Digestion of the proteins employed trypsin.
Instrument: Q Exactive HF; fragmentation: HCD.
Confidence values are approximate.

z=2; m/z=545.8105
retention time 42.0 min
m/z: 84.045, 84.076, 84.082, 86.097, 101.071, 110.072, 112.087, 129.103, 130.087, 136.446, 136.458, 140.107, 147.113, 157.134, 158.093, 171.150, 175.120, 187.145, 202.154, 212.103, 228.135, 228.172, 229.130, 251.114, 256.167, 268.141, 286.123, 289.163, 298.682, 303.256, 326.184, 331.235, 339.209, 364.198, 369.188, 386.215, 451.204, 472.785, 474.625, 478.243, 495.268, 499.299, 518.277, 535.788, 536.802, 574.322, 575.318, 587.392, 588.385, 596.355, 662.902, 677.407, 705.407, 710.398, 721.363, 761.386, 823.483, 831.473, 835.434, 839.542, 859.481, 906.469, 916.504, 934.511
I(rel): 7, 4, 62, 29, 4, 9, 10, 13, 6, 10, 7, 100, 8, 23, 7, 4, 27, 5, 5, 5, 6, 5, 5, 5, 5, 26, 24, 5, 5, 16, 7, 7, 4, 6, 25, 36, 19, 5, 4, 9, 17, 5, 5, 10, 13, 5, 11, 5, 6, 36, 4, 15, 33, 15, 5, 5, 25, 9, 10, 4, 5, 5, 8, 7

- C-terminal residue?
  Arginine (R).

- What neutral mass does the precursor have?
  By the relation M = (m/z − 1.00728) × 2, M is 1089.606 Da.

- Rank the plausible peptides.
    [-17.0265]-QRINPLPGGR	99%

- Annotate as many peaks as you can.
  84.05 -> a1+, 86.10 -> immonium L/I, 101.07 -> immonium Q, 112.09 -> immonium R-NH3, 158.09 -> y1-NH3+, 175.12 -> y1+, 212.10 -> internal NP, 228.14 -> internal IN, 251.11 -> b2-NH3+, 268.14 -> b2+, 289.16 -> y3+, 298.68 -> y6++, 364.20 -> b3-NH3+, 369.19 -> y4-NH3+, 386.22 -> y4+, 478.24 -> b4-NH3+, 495.27 -> b4+, 499.30 -> y5+, 536.80 -> parent-H2O++, 596.36 -> y6+, 677.41 -> a6+, 705.41 -> b6+, 710.40 -> y7+, 823.48 -> y8+, 859.48 -> b8+, 916.50 -> b9+

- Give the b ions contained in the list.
  b2, b4, b6, b8 and b9.

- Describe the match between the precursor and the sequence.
  Calculated m/z: 545.8094; error: +1.9 ppm.

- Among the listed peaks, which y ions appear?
  y1, y3, y4, y5, y6, y7 and y8.

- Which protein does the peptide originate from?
  Cell cycle and apoptosis regulator protein 2 (CCAR2, Q8N163), residues 7 to 16.